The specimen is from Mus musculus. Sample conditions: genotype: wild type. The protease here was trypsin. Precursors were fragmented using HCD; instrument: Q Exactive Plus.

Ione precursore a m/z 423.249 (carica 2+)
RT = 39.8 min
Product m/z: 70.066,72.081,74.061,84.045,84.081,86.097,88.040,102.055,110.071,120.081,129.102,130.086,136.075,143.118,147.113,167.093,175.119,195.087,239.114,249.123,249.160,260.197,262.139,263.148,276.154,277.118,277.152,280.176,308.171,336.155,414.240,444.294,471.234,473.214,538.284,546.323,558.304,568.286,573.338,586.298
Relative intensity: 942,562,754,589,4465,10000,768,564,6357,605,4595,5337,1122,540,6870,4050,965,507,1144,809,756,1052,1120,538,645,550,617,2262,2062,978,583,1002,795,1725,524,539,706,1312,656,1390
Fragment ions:
147.113,y(1) +K
260.197,y(2) +I
239.114,b(2) +HT
473.214,b(4) +AY
586.298,b(5) +L
129.102,y(1)-H2O
130.086,y(1)-NH3
568.286,b(5)-H2O
558.304,a(5)
414.240,precursor-H2O^2+
336.155,int(TAY)
74.061,T immonium
84.081,K-NH3 immonium
86.097,L/I immonium
110.071,H immonium
136.075,Y immonium
Possible peptides:
  HTAYLIK	probable
PTMs: none; Elemental formula: C40H64N10O10; Intensity explained: 68%; Bond coverage: 4 of 6; From protein: Cytochrome b-c1 complex subunit 1, mitochondrial (Uqcrc1, Q9CZ13); Protein positions: 128-134; Organism: Mus musculus; Measured neutral mass: 844.483 Da